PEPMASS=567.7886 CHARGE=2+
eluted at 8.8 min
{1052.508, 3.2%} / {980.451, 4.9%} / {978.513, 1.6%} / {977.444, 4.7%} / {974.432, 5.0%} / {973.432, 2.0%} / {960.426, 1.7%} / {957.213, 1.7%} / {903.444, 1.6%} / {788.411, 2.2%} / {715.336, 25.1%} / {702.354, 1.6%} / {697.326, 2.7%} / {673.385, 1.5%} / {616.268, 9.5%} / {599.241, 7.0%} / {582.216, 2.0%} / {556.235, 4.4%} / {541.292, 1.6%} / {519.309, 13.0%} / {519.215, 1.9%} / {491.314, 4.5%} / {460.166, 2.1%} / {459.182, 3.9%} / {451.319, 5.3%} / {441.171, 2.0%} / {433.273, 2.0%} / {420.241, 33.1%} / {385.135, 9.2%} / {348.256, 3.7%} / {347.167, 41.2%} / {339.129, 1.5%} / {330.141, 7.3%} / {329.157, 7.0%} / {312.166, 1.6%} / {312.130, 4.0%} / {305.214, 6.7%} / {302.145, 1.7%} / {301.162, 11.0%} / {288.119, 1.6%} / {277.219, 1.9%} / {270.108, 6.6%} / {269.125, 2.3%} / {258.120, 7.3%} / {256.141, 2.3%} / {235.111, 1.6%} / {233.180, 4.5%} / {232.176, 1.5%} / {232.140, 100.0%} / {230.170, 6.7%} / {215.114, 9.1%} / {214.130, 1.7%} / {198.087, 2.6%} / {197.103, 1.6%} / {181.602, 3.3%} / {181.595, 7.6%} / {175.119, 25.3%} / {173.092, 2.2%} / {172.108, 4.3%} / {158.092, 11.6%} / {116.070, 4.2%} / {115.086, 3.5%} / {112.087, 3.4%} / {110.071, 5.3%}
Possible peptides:
1) [+304.2071]-DVPGDN[+0.9840]GR (confidence 99%)
Modified residues: a TMTpro tag on the N-terminus and deamidation on N6
Monoisotopic mass: 1133.5638 Da
Matched intensity: 71%
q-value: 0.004
Protein: Aldehyde oxidase 3 (Aox3, G3X982)
Protein positions: 646-653
Protein's organism: Mus musculus
Stretches of unproven order: none
Peak annotations: y1 175.119, y2 232.140, y3 347.167, y5 519.215, y6 616.268, y7 715.336, b1 420.241, b2 519.309, b4 673.385, b5 788.411, b6 903.444, y1-NH3 158.092, y2-H2O 214.130, y2-NH3 215.114, y3-H2O 329.157, y3-NH3 330.141, y6-NH3 599.241, y7-H2O 697.326, a2 491.314, internal PGD 270.108, internal PGDN[+0.9840] 385.135, R-NH3 immonium 112.087, tag ion 305.214

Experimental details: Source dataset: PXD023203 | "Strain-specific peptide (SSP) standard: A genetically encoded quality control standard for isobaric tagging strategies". Sampled organism(s): Mus musculus. Sample details: material: liver; mixed channels: liver from 8 mouse strains (129S1/SvImJ, A/J, C57BL/6J, CAST/EiJ, NOD/ShiLtJ, NZO/HlLtJ, PWK/PhJ, WSB/EiJ). Cleaved with trypsin. Data were collected with HCD fragmentation on Orbitrap Eclipse.